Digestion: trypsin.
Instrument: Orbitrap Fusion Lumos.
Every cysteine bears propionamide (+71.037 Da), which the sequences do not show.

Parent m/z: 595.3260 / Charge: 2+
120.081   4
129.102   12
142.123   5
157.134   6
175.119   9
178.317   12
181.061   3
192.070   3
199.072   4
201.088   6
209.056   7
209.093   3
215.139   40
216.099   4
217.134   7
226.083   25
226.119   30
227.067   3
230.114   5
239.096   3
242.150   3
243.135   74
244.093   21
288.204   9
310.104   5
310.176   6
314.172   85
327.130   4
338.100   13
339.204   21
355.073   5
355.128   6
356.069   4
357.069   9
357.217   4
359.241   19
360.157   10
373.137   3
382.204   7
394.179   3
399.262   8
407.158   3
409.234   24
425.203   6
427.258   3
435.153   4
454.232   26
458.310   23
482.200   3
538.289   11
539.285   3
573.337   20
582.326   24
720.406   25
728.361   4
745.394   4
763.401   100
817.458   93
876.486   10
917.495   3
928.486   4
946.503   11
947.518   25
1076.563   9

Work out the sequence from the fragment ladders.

Charge 2+ and m/z 595.3260 put the neutral mass of the precursor at 1188.637 Da.

The y ions, taken from the C-terminus, build up from water plus a proton (19.018):
y2 310.176: +291.158 = maybe K + Y; order not shown
y3 425.203: +115.027 = D
y4 538.289: +113.086 = L/I
y6 763.401: +225.112 = maybe P + Q; order not shown
y7 876.486: +113.085 = L/I
y8 947.518: +71.032 = A
y9 1076.563: +129.045 = E
Spacing between the final y ion and MH+: 113.08 = L/I

The b ladder begins at 1.007 (a proton) and is read from the N-terminus:
b2 243.135: +242.128 = maybe E + L/I, or K + N; order not shown
b3 314.172: +71.037 = A
b4 427.258: +113.086 = L/I

These singly charged ions give only part of the sequence: LEAL<225.112>LD<291.158>. L is written for L/I.

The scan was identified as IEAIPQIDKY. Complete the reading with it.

- PQ: calculated 225.111, observed 225.112
- KY: calculated 291.158, observed 291.158
Peptide mass: 1188.639 Da (calculated).

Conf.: firm, 99%
Explained peaks: 201.088 = int EA | 215.139 = a2 | 226.119 = int PQ | 242.150 = int QI | 243.135 = b2 | 310.176 = y2 | 314.172 = b3 | 339.204 = int IPQ | 357.217 = int IDK | 382.204 = y6++ | 399.262 = a4 | 425.203 = y3 | 427.258 = b4 | 454.232 = int PQID | 538.289 = y4 | 582.326 = int PQIDK | 745.394 = y6-H2O | 763.401 = y6 | 876.486 = y7 | 947.518 = y8 | 1076.563 = y9